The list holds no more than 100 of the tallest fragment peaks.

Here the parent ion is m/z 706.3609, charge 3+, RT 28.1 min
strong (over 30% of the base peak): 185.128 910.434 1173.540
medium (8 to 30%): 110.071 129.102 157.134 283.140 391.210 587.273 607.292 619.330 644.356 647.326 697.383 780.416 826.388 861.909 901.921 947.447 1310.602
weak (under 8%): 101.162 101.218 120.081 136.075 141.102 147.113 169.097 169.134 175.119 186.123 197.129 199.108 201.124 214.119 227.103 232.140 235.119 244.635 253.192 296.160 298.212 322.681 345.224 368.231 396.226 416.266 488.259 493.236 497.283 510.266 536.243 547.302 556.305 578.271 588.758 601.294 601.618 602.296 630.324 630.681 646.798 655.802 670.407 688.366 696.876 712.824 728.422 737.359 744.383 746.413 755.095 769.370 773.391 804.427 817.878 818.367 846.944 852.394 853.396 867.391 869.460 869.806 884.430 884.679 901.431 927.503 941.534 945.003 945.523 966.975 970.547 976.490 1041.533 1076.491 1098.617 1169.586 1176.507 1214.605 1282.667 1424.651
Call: ALIPANINHPEC[Propionamide]EPMAIGR [90%]
Mods: propionamide on C12; Molecular formula: C91H149N27O27S2; Error: +2.4 ppm; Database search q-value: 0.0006; From protein: Phosphomethylpyrimidine synthase (thiC, B2UN46); Location: 216-234; Organism: Akkermansia muciniphila; Precursor neutral mass: 2116.061 Da; Order not shown by the fragments: A1-L2
Peak assignments: 110.071: imm. H | 141.102: internal-PA-CO | 157.134: a2 | 169.097: internal-PA | 175.119: y1 | 185.128: b2 | 199.108: internal-PE-CO | 227.103: internal-PE | 232.140: y2 | 235.119: internal-HP | 283.140: internal-PAN | 298.212: b3 | 322.681: y6^2 | 345.224: y3 | 396.226: internal-IPAN | 416.266: y4 | 510.266: internal-PANIN | 547.302: y5 | 578.271: y10-H2O^2 | 587.273: y10^2 | 607.292: y16^3 | 644.356: y6 | 646.798: y11-H2O^2 | 647.326: internal-PANINH | 655.802: y11^2 | 712.824: y12^2 | 737.359: b13^2 | 769.370: y13^2 | 773.391: y7 | 817.878: y14-NH3^2 | 826.388: y14^2 | 853.396: y15-NH3^2 | 861.909: y15^2 | 901.431: y16-H2O^2 | 901.921: y16-NH3^2 | 910.434: y16^2 | 927.503: b9-NH3 | 947.447: y8 | 966.975: y17^2 | 1076.491: y9 | 1173.540: y10 | 1310.602: y11 | 1424.651: y12

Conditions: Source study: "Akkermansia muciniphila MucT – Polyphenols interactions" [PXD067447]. Sample species: Akkermansia muciniphila ATCC BAA-835. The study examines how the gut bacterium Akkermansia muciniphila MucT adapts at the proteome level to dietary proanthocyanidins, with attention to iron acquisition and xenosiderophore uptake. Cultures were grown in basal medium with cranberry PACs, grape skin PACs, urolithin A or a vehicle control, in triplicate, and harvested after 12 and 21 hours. Sample conditions: strain: MucT (ATCC BAA-835); material: cells; medium: basal medium; treatment: vehicle control; time: 21 h. enzyme=trypsin. Fragment spectra were generated by HCD and measured on Orbitrap Exploris 480.